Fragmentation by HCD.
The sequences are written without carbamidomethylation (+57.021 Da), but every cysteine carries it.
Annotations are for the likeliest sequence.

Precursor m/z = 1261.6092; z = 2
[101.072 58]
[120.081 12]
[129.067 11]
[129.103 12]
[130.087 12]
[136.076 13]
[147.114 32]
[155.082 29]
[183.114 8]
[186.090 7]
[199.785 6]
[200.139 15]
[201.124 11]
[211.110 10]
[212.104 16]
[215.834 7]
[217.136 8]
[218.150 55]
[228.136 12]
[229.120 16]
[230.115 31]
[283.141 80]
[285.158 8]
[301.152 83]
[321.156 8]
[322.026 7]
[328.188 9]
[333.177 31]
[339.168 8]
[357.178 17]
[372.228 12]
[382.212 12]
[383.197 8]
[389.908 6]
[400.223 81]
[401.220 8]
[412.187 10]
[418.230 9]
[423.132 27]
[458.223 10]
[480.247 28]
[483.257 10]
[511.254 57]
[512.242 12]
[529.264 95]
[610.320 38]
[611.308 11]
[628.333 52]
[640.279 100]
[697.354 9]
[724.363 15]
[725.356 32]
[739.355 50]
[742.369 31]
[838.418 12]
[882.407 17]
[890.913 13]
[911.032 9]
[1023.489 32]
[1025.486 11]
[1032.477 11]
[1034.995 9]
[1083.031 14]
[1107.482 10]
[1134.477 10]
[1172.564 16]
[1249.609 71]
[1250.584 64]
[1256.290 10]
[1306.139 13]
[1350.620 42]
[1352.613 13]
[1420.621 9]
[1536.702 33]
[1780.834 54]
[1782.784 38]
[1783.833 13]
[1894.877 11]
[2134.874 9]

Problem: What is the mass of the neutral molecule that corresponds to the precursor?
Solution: Mass (neutral) 2521.204 Da, computed as (m/z − 1.00728) × 2.

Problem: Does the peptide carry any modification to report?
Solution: None.

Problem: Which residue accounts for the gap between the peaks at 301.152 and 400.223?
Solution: The peaks are 99.071 apart, matching valine (V) with residue mass 99.068.

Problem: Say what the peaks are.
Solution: 147.114 -> y1 +K, 218.150 -> y2 +A, 333.177 -> y3 +D, 480.247 -> y4 +F, 640.279 -> y5 +C, 739.355 -> y6 +V, 838.418 -> y7 +V, 1023.489 -> y9 +GQ, 1249.609 -> y11 +PE, 1350.620 -> y12 +T, 1536.702 -> y14 +GE, 1780.834 -> y16 +PF, 890.913 -> y16^2, 1894.877 -> y17 +N, 301.152 -> b3 +ATQ, 400.223 -> b4 +V, 529.264 -> b5 +E, 628.333 -> b6 +V, 742.369 -> b7 +N, 1172.564 -> b11, 1783.833 -> b17, 129.103 -> y1-H2O, 130.087 -> y1-NH3, 200.139 -> y2-H2O, 201.124 -> y2-NH3, 882.407 -> y16-NH3^2, 155.082 -> b2-H2O, 283.141 -> b3-H2O, 382.212 -> b4-H2O, 383.197 -> b4-NH3, 511.254 -> b5-H2O, 512.242 -> b5-NH3, 610.320 -> b6-H2O, 611.308 -> b6-NH3, 724.363 -> b7-H2O, 725.356 -> b7-NH3, 372.228 -> a4, 186.090 -> internal-GQ, 211.110 -> internal-VE-H2O, 212.104 -> internal-NP, 228.136 -> internal-QV, 229.120 -> internal-VE, 230.115 -> internal-TQ, 285.158 -> internal-GQV, 328.188 -> internal-VEV, 339.168 -> internal-QVE-H2O, 357.178 -> internal-QVE, 412.187 -> internal-PEGQ, 423.132 -> internal-CFD, 458.223 -> internal-TQVE, 101.072 -> immonium Q, 120.081 -> immonium F

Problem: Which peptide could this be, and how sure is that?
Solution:
1. ATQVEVNPFGETPEGQVVCFDAK [99%]